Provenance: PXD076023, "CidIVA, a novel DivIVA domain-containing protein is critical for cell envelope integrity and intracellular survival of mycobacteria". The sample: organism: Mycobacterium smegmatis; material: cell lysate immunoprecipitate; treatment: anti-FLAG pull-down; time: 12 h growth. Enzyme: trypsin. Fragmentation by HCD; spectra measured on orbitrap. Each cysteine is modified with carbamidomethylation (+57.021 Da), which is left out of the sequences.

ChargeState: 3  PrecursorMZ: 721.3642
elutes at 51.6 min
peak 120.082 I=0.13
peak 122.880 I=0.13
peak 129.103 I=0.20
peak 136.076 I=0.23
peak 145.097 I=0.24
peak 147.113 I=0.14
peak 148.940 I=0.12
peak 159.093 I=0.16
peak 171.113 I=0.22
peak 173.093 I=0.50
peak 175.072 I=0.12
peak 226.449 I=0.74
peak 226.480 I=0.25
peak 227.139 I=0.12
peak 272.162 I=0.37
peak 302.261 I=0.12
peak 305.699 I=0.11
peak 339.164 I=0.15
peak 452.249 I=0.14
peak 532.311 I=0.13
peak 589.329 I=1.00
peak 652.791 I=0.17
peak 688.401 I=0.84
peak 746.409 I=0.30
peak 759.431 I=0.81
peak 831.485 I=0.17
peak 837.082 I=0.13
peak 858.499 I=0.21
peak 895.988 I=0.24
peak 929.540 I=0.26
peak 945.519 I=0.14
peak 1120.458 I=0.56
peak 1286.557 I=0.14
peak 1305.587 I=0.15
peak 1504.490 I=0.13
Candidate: SGETEDTTIADLAVAVGSGQIK (prob. 90%)
Calculated mass: 2161.0750 Da; Error: -2.0 ppm; Backbone bonds with an ion: 8 of 21; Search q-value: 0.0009; Neutral mass: 2161.071 Da; Residues whose order the peaks leave open: S1-D11, S18-I21
Ion assignments:
peak 120.082 I=0.13 (?)
peak 122.880 I=0.13 (?)
peak 129.103 I=0.20 (y1-H2O)
peak 136.076 I=0.23 (?)
peak 145.097 I=0.24 (?)
peak 147.113 I=0.14 (y1)
peak 148.940 I=0.12 (?)
peak 159.093 I=0.16 (?)
peak 171.113 I=0.22 (AV internal)
peak 173.093 I=0.50 (?)
peak 175.072 I=0.12 (?)
peak 226.449 I=0.74 (?)
peak 226.480 I=0.25 (?)
peak 227.139 I=0.12 (?)
peak 272.162 I=0.37 (?)
peak 302.261 I=0.12 (?)
peak 305.699 I=0.11 (?)
peak 339.164 I=0.15 (?)
peak 452.249 I=0.14 (?)
peak 532.311 I=0.13 (y5)
peak 589.329 I=1.00 (y6)
peak 652.791 I=0.17 (?)
peak 688.401 I=0.84 (y7)
peak 746.409 I=0.30 (?)
peak 759.431 I=0.81 (y8)
peak 831.485 I=0.17 (?)
peak 837.082 I=0.13 (?)
peak 858.499 I=0.21 (y9)
peak 895.988 I=0.24 (?)
peak 929.540 I=0.26 (y10)
peak 945.519 I=0.14 (?)
peak 1120.458 I=0.56 (b11)
peak 1286.557 I=0.14 (b13-H2O)
peak 1305.587 I=0.15 (?)
peak 1504.490 I=0.13 (?)